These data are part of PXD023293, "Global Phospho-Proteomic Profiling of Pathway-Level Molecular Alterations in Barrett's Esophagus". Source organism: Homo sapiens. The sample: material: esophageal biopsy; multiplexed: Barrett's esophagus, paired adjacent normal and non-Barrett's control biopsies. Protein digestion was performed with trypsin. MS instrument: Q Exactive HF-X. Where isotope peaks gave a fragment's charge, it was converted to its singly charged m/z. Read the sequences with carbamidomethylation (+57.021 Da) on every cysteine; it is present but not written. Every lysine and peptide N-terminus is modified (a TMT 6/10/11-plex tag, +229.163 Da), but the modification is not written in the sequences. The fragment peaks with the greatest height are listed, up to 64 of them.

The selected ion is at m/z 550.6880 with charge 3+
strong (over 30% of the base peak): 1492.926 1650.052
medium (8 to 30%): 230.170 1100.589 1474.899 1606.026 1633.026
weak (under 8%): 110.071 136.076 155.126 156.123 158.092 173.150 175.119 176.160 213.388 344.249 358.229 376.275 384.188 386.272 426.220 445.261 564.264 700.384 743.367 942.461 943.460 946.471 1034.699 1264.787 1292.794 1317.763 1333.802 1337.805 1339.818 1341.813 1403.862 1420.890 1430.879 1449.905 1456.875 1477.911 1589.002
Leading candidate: RTETTVKK
Chance of being right: 80%
Competing matches: RTETKVTK 10%
Measured neutral mass: 1649.042 Da
Annotated peaks under the best match: 230.17 = whole tag | 376.28 = y1 | 386.27 = b1 | 700.38 = b4-NH3 | 1034.70 = y5 | 1264.79 = y7 | 1650.05 = precursor